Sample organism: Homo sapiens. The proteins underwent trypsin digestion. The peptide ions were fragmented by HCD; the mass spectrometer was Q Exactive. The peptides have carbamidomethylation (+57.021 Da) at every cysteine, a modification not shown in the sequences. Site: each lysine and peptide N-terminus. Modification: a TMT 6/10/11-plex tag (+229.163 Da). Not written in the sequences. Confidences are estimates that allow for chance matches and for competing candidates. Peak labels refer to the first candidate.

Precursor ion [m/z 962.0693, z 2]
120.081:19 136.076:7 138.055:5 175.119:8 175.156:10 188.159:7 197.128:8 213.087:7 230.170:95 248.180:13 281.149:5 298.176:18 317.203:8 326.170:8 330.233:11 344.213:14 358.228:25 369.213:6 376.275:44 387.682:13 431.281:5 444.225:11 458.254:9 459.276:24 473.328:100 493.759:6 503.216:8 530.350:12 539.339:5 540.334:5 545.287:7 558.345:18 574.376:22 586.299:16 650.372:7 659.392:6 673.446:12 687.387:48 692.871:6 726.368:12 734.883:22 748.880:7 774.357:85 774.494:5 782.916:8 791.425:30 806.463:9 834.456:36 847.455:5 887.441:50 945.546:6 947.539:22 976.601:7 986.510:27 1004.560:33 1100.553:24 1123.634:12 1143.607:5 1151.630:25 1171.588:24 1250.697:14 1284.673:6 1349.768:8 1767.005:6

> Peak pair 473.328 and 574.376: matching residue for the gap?
Observed 101.048, residue mass 101.048, matched to threonine (T).

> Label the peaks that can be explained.
y1 +K: 376.275
y2 +P: 473.328
y3 +T: 574.376
y4 +V: 673.446
y7 +GFV: 976.601
b1 +Q: 358.228
b2 +T: 459.276
b3 +V: 558.345
b4 +E: 687.387
b5 +F: 834.456
b6 +L: 947.539
b7 +G: 1004.560
b8 +F: 1151.630
b9 +V: 1250.697
b10 +V: 1349.768
b3-H2O: 540.334
a1: 330.233
a2: 431.281
a3: 530.350
a4: 659.392
a5: 806.463
a8: 1123.634
int. VTP: 298.176
imm F: 120.081
cleaved tag: 230.170

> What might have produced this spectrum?
QTVEFLGFVVTPK (almost certain, 99%)

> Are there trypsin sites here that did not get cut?
Count: 0.

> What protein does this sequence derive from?
Retrotransposon-like protein 1 (RTL1, A6NKG5), residues 773 to 785.

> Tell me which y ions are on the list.
y1, y2, y3, y4 and y7.